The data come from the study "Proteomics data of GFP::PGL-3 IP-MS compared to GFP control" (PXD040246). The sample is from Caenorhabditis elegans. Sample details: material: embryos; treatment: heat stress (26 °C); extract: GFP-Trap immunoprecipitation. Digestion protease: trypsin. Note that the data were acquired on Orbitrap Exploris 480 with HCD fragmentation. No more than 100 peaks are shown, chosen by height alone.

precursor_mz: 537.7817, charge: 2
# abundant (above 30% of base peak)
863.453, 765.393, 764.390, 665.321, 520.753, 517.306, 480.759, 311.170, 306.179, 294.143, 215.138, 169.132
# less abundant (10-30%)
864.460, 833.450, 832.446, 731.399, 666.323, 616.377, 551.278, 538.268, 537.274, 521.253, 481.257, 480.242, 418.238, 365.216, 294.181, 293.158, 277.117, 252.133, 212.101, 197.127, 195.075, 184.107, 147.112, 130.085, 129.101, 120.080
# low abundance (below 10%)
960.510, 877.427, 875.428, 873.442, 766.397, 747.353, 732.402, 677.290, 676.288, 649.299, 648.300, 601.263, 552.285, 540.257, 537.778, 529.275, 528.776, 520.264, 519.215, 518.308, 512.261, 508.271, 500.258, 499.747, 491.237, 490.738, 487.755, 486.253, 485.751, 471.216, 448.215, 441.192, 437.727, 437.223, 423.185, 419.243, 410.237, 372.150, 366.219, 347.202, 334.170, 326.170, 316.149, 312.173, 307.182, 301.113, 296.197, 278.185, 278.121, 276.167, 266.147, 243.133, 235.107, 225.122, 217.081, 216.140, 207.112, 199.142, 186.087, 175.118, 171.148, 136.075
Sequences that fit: {"NPVVNADAFK": 0.99}
Modifications: none | Molecular formula: C48H75N13O15 | Explained intensity: 57% | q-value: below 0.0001 | Protein's organism: Caenorhabditis elegans | Neutral mass: 1073.549 Da | Order not fixed by the main ion series: none
Peak annotations: immonium F = 120.080 | y1-H2O = 129.101 | y1-NH3 = 130.085 | y1 = 147.112 | int(PV-CO) = 169.132 | int(VV-CO) = 171.148 | a2 = 184.107 | int(NA) = 186.087 | b2-NH3 = 195.075 | int(PV) = 197.127 | int(VV) = 199.142 | b2 = 212.101 | y2-H2O = 276.167 | b3-H2O = 293.158 | b3-NH3 = 294.143 | y2 = 294.181 | int(PVV) = 296.197 | int(NAD) = 301.113 | b3 = 311.170 | b3 isotope = 312.173 | y3 = 365.216 | y3 isotope = 366.219 | int(NADA) = 372.150 | b4 = 410.237 | y4 = 480.242 | y9++ = 480.759 | y9++ isotope = 481.257 | prec-H2O++ = 528.776 | prec-H2O++ isotope = 529.275 | prec++ = 537.778 | y5 = 551.278 | y5 isotope = 552.285 | y6-NH3 = 648.300 | y6-NH3 isotope = 649.299 | y6 = 665.321 | y6 isotope = 666.323 | y7 = 764.390 | y7 isotope = 765.393 | y7 2nd isotope = 766.397 | y8 = 863.453 | y8 isotope = 864.460 | y9 = 960.510